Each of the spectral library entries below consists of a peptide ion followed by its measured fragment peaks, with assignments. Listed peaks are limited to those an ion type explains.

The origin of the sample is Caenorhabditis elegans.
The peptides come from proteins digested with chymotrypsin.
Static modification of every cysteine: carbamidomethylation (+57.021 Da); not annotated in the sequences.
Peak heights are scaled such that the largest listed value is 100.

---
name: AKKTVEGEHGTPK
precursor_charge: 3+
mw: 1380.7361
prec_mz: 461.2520
peaks:
  - [129.10, 100, "y1-H2O"]
  - [147.11, 8, "y1"]
  - [200.14, 7, "b2"]
  - [226.15, 10, "y2-H2O"]
  - [244.17, 18, "y2"]
  - [270.15, 8, "y5^2"]
  - [296.14, 8, "internal-HGT"]
  - [384.23, 6, "y4-H2O"]
  - [402.23, 7, "y4"]
  - [582.80, 6, "y11-H2O^2"]
  - [725.36, 9, "y7"]
  - [836.39, 11, "y8-H2O"]
  - [854.40, 12, "y8"]
  - [953.47, 8, "y9"]
  - [1054.52, 6, "y10"]
How sure: almost certain, 99%